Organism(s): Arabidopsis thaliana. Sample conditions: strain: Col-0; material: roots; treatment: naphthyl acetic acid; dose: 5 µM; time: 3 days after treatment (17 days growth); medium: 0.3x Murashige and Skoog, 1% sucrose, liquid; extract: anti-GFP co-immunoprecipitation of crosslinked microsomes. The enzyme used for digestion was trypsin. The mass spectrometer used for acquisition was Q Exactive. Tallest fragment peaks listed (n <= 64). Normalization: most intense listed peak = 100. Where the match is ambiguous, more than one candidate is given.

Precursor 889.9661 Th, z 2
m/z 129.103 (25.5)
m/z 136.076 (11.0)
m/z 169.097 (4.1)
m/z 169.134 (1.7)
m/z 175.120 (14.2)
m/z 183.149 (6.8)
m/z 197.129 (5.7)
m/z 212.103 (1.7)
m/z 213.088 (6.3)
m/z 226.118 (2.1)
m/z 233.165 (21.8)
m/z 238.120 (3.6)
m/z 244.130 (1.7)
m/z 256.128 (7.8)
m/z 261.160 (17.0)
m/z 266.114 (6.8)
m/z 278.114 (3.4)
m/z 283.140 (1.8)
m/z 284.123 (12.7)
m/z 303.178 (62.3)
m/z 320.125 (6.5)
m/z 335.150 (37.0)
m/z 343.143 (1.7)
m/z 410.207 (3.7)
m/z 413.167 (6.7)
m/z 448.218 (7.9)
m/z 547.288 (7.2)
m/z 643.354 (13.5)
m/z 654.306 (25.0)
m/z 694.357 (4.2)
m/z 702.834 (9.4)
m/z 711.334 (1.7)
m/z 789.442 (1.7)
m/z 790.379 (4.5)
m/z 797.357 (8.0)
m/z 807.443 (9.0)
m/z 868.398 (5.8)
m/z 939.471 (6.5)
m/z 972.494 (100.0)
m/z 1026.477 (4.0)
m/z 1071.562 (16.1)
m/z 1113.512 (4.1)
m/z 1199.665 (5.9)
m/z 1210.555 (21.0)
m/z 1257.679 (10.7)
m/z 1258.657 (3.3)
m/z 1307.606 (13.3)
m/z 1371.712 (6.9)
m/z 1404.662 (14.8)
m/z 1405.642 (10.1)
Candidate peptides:
1. IFFGDKVPNMVLDQR, firm
PTMs: none; Error: -0.5 ppm; Bonds covered: 7 of 14; Order not shown by the fragments: I1-F2, G4-D5, P8-D13
Fragment annotation:
m/z 129.103 (25.5) [?]
m/z 136.076 (11.0) [?]
m/z 169.097 (4.1) [?]
m/z 169.134 (1.7) [internal-VP-CO]
m/z 175.120 (14.2) [y1]
m/z 183.149 (6.8) [?]
m/z 197.129 (5.7) [internal-VP]
m/z 212.103 (1.7) [internal-PN]
m/z 213.088 (6.3) [?]
m/z 226.118 (2.1) [?]
m/z 233.165 (21.8) [a2]
m/z 238.120 (3.6) [?]
m/z 244.130 (1.7) [internal-DK]
m/z 256.128 (7.8) [?]
m/z 261.160 (17.0) [b2]
m/z 266.114 (6.8) [?]
m/z 278.114 (3.4) [?]
m/z 283.140 (1.8) [?]
m/z 284.123 (12.7) [?]
m/z 303.178 (62.3) [y2]
m/z 320.125 (6.5) [internal-FGD]
m/z 335.150 (37.0) [?]
m/z 343.143 (1.7) [internal-PNM]
m/z 410.207 (3.7) [?]
m/z 413.167 (6.7) [?]
m/z 448.218 (7.9) [internal-FGDK]
m/z 547.288 (7.2) [?]
m/z 643.354 (13.5) [?]
m/z 654.306 (25.0) [?]
m/z 694.357 (4.2) [?]
m/z 702.834 (9.4) [?]
m/z 711.334 (1.7) [?]
m/z 789.442 (1.7) [?]
m/z 790.379 (4.5) [?]
m/z 797.357 (8.0) [?]
m/z 807.443 (9.0) [b7]
m/z 868.398 (5.8) [?]
m/z 939.471 (6.5) [?]
m/z 972.494 (100.0) [y8]
m/z 1026.477 (4.0) [?]
m/z 1071.562 (16.1) [y9]
m/z 1113.512 (4.1) [?]
m/z 1199.665 (5.9) [y10]
m/z 1210.555 (21.0) [?]
m/z 1257.679 (10.7) [?]
m/z 1258.657 (3.3) [?]
m/z 1307.606 (13.3) [?]
m/z 1371.712 (6.9) [y12]
m/z 1404.662 (14.8) [?]
m/z 1405.642 (10.1) [?]